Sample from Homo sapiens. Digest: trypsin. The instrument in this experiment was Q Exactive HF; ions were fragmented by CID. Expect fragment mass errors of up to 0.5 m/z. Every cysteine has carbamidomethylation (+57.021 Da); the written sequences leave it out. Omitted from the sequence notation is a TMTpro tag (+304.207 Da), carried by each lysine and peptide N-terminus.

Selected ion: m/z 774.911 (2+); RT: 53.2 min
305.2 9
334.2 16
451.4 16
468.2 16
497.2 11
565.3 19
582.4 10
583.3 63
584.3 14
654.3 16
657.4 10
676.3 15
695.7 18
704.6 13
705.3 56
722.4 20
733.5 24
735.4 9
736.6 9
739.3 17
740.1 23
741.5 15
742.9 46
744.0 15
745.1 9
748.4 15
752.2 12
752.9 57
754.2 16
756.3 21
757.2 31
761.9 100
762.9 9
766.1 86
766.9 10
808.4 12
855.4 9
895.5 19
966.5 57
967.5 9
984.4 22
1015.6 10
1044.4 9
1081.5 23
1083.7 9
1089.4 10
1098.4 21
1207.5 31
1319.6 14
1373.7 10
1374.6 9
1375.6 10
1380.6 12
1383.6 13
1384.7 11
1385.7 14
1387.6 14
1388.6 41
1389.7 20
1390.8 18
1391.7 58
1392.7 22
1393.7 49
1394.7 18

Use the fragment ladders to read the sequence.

Precursor (2+) at m/z 774.911: neutral mass 1547.807 Da.

The y ladder begins at 19.018 (water plus a proton) and is read from the C-terminus:
y1 451.4: +432.4 = K(+304.21)
y(n) 808.4: +357.0 = a gap, not read here
y(n) 895.5: +87.1 = S
y(n) 966.5: +71.0 = A
y(n) 1081.5: +115.0 = D
What is left from the last y ion to MH+: 467.3 = Y with the terminal +304.21

b ladder, read from the N-terminal end, beginning with a proton (1.007):
b1 468.2: +467.2 = Y with the terminal +304.21
b2 583.3: +115.1 = D
b3 654.3: +71.0 = A
b5 855.4: +201.1 = a gap that fits N + S (order open)
b6 984.4: +129.0 = E
b7 1098.4: +114.0 = N
MH+ minus water minus the last b ion: 432.4 = K(+304.21)

b 855.4 plus y 808.4 differs from the neutral mass plus two protons by 114.0 = N

Result: YDASNENK, 1547.808 Da (calculated).

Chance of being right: 99%
Annotation:
766.1: precursor-H2O++
583.3: b2
966.5: y6
1081.5: y7
984.4: b6
1098.4: b7
565.3: y2 or b2-H2O
895.5: y5
654.3: b3
451.4: y1
468.2: b1
584.3: b2 isotope
808.4: y4
855.4: b5